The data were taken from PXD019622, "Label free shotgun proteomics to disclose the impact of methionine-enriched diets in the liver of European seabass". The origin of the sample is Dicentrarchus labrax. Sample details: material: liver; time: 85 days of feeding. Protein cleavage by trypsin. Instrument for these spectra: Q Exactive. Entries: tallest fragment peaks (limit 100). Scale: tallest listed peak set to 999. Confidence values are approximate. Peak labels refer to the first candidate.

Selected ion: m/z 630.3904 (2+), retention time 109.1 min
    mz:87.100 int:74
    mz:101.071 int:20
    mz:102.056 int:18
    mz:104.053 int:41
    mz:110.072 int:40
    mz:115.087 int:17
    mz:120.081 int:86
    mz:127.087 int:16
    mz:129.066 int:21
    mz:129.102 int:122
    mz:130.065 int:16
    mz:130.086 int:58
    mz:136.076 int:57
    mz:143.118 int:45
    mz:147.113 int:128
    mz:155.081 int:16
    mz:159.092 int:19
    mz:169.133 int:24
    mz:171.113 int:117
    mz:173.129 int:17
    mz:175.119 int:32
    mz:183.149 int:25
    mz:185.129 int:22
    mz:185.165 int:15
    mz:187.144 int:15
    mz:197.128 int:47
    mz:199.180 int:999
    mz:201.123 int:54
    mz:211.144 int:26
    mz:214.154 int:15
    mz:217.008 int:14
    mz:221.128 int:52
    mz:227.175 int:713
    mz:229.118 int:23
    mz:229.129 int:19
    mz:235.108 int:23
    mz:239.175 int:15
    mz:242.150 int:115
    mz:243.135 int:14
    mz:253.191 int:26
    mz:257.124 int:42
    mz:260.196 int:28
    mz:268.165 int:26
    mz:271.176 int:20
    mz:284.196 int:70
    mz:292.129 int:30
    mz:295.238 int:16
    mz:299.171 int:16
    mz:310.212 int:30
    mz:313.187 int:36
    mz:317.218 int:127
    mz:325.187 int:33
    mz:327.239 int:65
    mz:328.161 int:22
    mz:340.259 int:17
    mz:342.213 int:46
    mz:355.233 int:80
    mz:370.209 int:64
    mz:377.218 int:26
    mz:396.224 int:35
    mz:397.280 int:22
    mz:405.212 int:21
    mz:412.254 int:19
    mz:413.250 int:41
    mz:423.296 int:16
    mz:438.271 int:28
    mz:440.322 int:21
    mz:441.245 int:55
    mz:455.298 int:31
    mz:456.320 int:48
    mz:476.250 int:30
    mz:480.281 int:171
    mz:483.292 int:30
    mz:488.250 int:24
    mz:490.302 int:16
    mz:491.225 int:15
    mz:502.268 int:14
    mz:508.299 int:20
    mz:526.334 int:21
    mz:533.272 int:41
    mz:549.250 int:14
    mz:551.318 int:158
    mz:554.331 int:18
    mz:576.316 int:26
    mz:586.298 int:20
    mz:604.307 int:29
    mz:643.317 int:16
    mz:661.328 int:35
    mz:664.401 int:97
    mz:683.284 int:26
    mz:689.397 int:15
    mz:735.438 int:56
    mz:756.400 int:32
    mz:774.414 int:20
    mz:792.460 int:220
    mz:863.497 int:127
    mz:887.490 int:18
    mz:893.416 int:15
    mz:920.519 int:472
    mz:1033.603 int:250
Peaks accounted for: a2 199.180; b2 227.175; y10 920.519; y11 1033.603; y8 792.460; y4 480.281; y5 551.318; y1 147.113; y9 863.497; y3 317.218; y1-H2O 129.102; int. LG 171.113; int. LGA 242.150; y6 664.401; int. LLGA 355.233; int. LLG 284.196; y1-NH3 130.086; imm(Y) 136.076; y7 735.438; int. LG-CO 143.118; int. GAGA 257.124; int. AGAL 313.187; int. AYG 292.129; y2 260.196; int. AY 235.108; b4 397.280; int. AL 185.129; int. LAYG 405.212; int. GA 129.066; int. GA-CO 101.071; b3 340.259; int. LGAG 299.171
Best hit: LLLGAGALAYGIK [99%]
Molecular formula: C60H102N14O15 | Theoretical neutral mass: 1258.7649 Da | Bonds covered: 11 of 12 | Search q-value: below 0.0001 | Organism: Dicentrarchus labrax | Precursor neutral mass: 1258.766 Da